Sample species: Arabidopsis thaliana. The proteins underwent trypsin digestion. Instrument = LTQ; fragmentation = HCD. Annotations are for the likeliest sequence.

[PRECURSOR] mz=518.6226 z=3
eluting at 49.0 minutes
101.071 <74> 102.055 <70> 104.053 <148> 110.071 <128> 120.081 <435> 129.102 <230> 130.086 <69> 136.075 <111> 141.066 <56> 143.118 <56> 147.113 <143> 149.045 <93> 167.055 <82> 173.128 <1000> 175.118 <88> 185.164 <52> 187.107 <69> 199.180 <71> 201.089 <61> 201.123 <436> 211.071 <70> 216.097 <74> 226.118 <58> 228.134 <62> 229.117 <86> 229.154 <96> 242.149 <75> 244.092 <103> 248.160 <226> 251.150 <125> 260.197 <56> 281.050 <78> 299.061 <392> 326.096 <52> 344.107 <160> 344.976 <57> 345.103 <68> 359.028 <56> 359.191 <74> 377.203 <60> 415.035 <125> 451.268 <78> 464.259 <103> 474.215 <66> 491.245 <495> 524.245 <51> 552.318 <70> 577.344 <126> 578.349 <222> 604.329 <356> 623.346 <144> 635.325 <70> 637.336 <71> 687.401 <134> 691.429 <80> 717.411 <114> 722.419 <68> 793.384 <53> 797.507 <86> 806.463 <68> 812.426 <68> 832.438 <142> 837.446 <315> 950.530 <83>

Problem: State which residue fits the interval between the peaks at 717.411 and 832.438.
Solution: Between the peaks lies a gap of 115.027, matching aspartate (D), for which the residue mass is 115.027.

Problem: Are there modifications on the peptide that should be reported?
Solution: No, none to report.

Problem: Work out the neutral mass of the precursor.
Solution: The value is 1552.846 Da, the product of (m/z − 1.00728) and 3.

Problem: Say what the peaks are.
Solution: 147.113 y1 +K, 248.160 y2 +T, 377.203 y3 +E, 491.245 y4 +N, 604.329 y5 +I, 717.411 y6 +L, 832.438 y7 +D, 201.123 b2 +SL, 451.268 b4 +LH, 552.318 b5 +T, 623.346 b6 +A, 722.419 b7 +V, 837.446 b8 +D, 950.530 b9 +L, 129.102 y1-H2O, 130.086 y1-NH3, 359.191 y3-H2O, 474.215 y4-NH3, 173.128 a2, 216.097 internal-NE-CO, 228.134 internal-IN, 229.117 internal-DL, 244.092 internal-NE, 251.150 internal-LH, 102.055 imm(E), 110.071 imm(H)

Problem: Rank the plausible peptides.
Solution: SLLHTAVDLINETK
Reliability: 0.99

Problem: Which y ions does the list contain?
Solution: y1, y2, y3, y4, y5, y6 and y7.

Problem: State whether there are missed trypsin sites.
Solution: No.